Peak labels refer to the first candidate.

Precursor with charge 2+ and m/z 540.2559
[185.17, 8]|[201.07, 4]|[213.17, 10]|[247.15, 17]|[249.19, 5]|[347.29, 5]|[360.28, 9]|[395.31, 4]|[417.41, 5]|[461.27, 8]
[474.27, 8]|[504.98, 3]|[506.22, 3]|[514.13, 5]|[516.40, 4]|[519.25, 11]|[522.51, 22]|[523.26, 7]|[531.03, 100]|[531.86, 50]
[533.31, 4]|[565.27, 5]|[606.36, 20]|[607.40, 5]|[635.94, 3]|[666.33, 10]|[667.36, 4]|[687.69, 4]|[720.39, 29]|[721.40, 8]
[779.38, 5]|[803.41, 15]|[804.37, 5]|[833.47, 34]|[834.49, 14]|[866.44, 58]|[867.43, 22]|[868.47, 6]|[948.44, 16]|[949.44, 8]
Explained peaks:
347.29	y3 +SIK
519.25	y5 +GD
606.36	y6 +S
720.39	y7 +N
833.47	y8 +L
417.41	y8(2+)
948.44	y9 +D
247.15	b2 +MD
360.28	b3 +L
474.27	b4 +N
803.41	b8-17
533.31	a5
531.03	precursor-18(2+)
607.40	y6 iso1
721.40	y7 iso1
804.37	b8-17 iso1
834.49	y8 iso1
949.44	y9 iso1
Sequence: MDLNSGDSIK
Confidence in the match: 99%
PTMs: none
Elemental formula: C43H74N12O18S
Explained intensity: 56%
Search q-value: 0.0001
Neutral mass: 1078.497 Da

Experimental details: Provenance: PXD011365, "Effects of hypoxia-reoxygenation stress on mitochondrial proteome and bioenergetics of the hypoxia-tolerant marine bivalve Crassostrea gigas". Derived from Magallana gigas. Experimental condition: material: gill mitochondria; extract: phosphoprotein-enriched mitochondrial proteins. Proteins were proteolysed with trypsin. MS2 resolution: low (0.5 m/z tolerance).